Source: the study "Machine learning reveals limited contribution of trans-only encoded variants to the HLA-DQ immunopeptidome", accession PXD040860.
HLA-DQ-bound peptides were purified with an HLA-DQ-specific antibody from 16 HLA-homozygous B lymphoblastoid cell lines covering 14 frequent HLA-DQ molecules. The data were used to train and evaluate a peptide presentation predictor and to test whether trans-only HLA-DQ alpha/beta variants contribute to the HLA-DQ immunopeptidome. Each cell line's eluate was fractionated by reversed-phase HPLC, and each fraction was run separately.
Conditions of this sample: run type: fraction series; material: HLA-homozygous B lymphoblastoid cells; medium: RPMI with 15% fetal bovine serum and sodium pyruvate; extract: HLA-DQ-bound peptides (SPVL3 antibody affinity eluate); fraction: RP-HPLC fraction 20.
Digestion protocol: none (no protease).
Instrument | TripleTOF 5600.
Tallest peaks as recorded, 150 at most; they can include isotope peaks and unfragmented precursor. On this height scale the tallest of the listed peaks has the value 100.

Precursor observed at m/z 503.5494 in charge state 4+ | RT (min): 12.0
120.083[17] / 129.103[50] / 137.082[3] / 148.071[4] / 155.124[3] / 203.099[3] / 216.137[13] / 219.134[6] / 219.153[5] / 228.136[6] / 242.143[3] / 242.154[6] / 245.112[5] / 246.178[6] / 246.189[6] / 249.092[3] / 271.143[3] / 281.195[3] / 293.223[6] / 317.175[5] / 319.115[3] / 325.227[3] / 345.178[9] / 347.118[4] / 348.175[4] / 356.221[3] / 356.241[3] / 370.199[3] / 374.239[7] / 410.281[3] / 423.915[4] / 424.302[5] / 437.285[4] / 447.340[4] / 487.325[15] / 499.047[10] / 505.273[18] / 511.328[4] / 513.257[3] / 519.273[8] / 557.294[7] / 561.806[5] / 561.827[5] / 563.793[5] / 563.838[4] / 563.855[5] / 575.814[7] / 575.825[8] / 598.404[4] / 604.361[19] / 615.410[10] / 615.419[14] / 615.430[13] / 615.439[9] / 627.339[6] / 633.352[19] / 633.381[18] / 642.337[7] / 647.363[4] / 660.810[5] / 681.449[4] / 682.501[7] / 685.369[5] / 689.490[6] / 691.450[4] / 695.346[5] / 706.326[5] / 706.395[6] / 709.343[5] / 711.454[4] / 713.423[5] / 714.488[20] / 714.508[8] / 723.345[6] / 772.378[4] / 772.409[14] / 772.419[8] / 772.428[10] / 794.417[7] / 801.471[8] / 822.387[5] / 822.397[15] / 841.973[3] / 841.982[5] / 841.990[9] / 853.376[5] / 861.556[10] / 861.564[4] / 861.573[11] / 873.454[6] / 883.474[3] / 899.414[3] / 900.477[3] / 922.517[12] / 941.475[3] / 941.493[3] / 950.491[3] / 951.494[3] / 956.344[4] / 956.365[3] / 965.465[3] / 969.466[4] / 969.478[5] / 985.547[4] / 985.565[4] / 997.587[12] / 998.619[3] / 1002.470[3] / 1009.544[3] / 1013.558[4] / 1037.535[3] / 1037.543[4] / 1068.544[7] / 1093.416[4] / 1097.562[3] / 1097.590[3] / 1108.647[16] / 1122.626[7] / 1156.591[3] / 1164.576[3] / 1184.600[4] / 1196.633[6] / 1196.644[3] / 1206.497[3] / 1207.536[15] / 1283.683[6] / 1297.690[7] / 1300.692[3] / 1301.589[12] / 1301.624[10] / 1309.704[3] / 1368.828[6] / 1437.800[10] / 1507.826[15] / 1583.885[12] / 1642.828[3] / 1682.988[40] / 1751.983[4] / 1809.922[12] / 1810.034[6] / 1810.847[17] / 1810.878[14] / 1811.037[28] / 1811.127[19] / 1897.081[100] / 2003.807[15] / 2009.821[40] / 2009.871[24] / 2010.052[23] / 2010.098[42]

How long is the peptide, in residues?
Its length is 16 residues.

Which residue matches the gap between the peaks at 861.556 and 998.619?
Observed 137.063, residue mass 137.059, matched to histidine (H).

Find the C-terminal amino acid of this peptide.
The residue is lysine (K).

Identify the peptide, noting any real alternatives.
LSKVWRDQHFVKIQVK
Assignment confidence: 0.99

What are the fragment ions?
y1-H2O: 129.103
y14: 1811.037
y6: 714.488
y15^3+: 633.352
y14^3+: 604.361
imm F: 120.083
b12-NH3: 1507.826
y4: 487.325
y5: 615.419
y12: 1583.885
prec-H2O^4+: 499.047
y7: 861.556
b9^2+: 575.814
b10: 1297.690
y3: 374.239
y2: 246.178
y13^2+: 841.982
y9^2+: 563.838
y5-NH3: 598.404
b8: 1013.558
a8: 985.565
b4-H2O: 410.281
y8: 998.619

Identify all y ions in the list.
y2, y3, y4, y5, y6, y7, y8, y9, y12, y13, y14 and y15.

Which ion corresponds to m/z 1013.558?
The signal at m/z 1013.558 is annotated b8: the first 8 residues (LSKVWRDQ), charge 1+.